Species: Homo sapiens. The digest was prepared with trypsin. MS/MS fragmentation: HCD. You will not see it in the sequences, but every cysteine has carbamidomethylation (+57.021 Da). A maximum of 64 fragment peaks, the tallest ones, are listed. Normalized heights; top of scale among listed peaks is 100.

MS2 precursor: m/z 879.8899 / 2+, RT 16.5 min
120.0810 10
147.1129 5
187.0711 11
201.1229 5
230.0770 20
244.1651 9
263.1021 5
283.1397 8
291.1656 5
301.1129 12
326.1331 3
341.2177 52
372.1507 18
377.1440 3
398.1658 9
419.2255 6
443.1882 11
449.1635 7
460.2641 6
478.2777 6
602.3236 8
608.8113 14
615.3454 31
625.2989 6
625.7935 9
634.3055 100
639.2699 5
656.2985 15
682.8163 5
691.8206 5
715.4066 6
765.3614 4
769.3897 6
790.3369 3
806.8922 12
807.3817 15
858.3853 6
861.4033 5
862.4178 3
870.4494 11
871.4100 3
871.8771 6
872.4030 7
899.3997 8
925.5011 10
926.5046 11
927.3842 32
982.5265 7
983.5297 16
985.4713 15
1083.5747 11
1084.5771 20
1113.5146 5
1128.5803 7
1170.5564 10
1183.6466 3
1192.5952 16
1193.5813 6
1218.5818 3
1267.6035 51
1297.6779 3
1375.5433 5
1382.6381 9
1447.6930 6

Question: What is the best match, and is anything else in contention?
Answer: [Carbamyl]-GEFDPGQDTYQHPPK (confidence 0.99)

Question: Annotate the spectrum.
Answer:
- imm(F), 120.0810
- y(1), 147.1129
- b(2), 230.0770
- y(2), 244.1651
- int. FD, 263.1021
- int. PGQ, 283.1397
- int. GQD, 301.1129
- y(3), 341.2177
- b(3), 377.1440
- int. DPGQ, 398.1658
- y(4)-H2O, 460.2641
- y(4), 478.2777
- y(11)-H2O++, 625.2989
- y(11)-NH3++, 625.7935
- y(11)++, 634.3055
- y(12)-H2O++, 682.8163
- y(12)++, 691.8206
- y(13)++, 765.3614
- y(6), 769.3897
- y(7), 870.4494
- y(8), 985.4713
- y(10), 1170.5564
- y(11), 1267.6035
- y(12), 1382.6381

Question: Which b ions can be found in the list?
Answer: b2 and b3.

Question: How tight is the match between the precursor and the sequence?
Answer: The calculated value is m/z 879.8895, and the resulting error is +0.4 ppm.

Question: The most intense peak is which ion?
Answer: Peak at m/z 634.3055, assigned y(11)++: the last 11 residues (PGQDTYQHPPK), charge 2+.

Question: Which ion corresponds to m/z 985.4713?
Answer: Identity of m/z 985.4713: y(8) - the last 8 residues (DTYQHPPK), charge 1+.